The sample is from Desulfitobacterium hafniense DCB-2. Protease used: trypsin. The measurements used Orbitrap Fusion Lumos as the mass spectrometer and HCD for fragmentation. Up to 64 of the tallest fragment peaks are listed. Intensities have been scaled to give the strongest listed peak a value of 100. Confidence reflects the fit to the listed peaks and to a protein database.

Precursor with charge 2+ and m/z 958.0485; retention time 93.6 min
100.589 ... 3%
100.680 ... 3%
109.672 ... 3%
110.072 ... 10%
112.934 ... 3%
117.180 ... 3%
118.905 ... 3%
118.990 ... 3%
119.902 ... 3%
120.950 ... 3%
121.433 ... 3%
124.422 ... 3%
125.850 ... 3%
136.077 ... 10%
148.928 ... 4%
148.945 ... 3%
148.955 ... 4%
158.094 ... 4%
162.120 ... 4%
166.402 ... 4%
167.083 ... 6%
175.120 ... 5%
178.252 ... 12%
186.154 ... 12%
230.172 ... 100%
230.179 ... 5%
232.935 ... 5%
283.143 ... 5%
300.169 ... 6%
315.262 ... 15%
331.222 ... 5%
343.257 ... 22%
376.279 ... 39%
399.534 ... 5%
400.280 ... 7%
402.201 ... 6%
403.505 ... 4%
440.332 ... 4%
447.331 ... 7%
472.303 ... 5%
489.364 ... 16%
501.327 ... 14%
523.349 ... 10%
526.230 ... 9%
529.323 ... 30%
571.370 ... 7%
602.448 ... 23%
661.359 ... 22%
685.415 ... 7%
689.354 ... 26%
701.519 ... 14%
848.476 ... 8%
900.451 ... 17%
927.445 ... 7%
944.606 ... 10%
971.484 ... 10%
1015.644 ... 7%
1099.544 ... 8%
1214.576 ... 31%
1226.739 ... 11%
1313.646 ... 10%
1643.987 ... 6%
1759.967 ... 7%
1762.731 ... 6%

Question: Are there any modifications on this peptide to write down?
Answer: Yes - a TMT 6/10/11-plex tag on the N-terminus, carbamidomethylation on C4 and a TMT 6/10/11-plex tag on K13.

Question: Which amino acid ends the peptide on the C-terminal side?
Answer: Lysine (K).

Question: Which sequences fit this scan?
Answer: [TMT6plex]-LGEC[Carbamidomethyl]PNAQDVLLK[TMT6plex]
Confidence: 99%

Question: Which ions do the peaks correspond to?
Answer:
m/z 376.279: y1
m/z 489.364: y2
m/z 602.448: y3
m/z 701.519: y4
m/z 944.606: y6
m/z 1015.644: y7
m/z 1226.739: y9
m/z 343.257: b1
m/z 400.280: b2
m/z 529.323: b3
m/z 689.354: b4
m/z 900.451: b6
m/z 971.484: b7
m/z 1099.544: b8
m/z 1214.576: b9
m/z 1313.646: b10
m/z 315.262: a1
m/z 501.327: a3
m/z 661.359: a4
m/z 283.143: internal-PNA
m/z 526.230: internal-PNAQD
m/z 230.172: intact tag

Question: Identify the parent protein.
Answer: Stage IV sporulation protein A (Dhaf_3378, B8G2P6), residues 288 to 300.

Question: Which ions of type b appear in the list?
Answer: b1, b2, b3, b4, b6, b7, b8, b9 and b10.

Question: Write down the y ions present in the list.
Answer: y1, y2, y3, y4, y6, y7 and y9.

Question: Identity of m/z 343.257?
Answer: The signal at m/z 343.257 is annotated b1: the first residue (L), charge 1+.